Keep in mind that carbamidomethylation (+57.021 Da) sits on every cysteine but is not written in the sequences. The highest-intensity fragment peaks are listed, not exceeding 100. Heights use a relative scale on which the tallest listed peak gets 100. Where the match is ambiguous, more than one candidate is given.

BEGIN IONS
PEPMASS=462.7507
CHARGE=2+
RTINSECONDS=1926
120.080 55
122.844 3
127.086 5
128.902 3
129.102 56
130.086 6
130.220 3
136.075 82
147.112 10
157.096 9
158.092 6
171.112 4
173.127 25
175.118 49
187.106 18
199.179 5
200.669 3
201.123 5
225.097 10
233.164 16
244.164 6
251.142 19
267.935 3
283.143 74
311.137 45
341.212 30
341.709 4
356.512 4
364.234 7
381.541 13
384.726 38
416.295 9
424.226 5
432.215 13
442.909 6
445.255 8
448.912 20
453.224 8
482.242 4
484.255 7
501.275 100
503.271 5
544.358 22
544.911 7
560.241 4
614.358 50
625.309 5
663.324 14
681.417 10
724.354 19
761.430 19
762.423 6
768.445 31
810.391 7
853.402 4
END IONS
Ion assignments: 175.118 = y1, 501.275 = y4, 251.142 = y4++, 614.358 = y5, 761.430 = y6, 311.137 = b2, 424.226 = b3, 158.092 = y1-NH3, 484.255 = y4-NH3, 503.271 = b4-H2O, 283.143 = a2, 120.080 = immonium F, 136.075 = immonium Y
Sequences that fit:
1. YFLPTQR | 85%
Mods: none; Elemental formula: C44H65N11O11; Intensity explained: 51%; Bond coverage: 4 of 6; From protein: PHD-type domain-containing protein (athp-1, Q18605); Residues: 985-991; Species: Caenorhabditis elegans; Observed mass: 923.487 Da; Order not shown by the fragments: P4-Q6

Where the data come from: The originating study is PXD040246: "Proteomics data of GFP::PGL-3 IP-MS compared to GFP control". Species: Caenorhabditis elegans. Experimental condition: material: embryos; treatment: heat stress (26 °C); extract: GFP-Trap immunoprecipitation. Proteolysis: trypsin. The peptide ions were fragmented by HCD; the mass spectrometer was Orbitrap Exploris 480.